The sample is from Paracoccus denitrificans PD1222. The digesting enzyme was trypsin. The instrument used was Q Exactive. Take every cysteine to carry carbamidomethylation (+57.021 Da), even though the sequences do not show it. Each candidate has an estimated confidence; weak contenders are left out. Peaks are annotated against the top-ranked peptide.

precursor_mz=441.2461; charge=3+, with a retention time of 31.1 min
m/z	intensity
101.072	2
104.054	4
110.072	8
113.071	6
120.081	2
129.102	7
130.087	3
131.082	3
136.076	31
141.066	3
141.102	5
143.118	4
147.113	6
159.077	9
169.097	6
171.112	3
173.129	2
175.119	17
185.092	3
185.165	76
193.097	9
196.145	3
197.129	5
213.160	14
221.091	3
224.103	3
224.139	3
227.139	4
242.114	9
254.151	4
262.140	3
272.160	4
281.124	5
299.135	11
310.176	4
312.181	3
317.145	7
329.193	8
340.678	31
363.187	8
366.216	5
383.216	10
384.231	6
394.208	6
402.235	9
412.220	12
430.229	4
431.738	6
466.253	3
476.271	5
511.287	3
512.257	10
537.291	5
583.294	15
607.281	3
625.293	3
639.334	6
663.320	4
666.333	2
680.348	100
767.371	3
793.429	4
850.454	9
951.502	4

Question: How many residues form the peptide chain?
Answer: Number of residues: 13.

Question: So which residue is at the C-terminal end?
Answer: Arginine, R.

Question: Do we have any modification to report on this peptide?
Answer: No, none.

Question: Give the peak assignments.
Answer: 680.35 is y_6 | 185.17 is a_2 | 340.68 is y_6²⁺ | 175.12 is y_1 | 583.29 is y_5 | 213.16 is b_2 | 512.26 is y_4 | 383.22 is y_3 | 850.45 is y_8 | 159.08 is internal-GT | 110.07 is immonium H | 317.15 is internal-GTTG | 169.10 is internal-PA | 141.10 is internal-PA-CO | 663.32 is y_6-NH3 | 272.16 is internal-IGT | 793.43 is y_7 | 143.12 is internal-IG-CO | 254.15 is internal-IGT-H2O | 951.50 is y_9 | 131.08 is internal-GT-CO | 312.18 is y_2 | 171.11 is internal-IG | 141.07 is internal-GT-H2O | 511.29 is b_6-H2O

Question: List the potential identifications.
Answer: VIGTTGLPAEAHR - 99%
Probably co-isolated: SLHGETIAGMTEAHPGR/4 at m/z 441.72, with 329.19 is y_3 | 466.25 is y_4 | 537.29 is y_5 | 625.29 is b_6 | 666.33 is y_6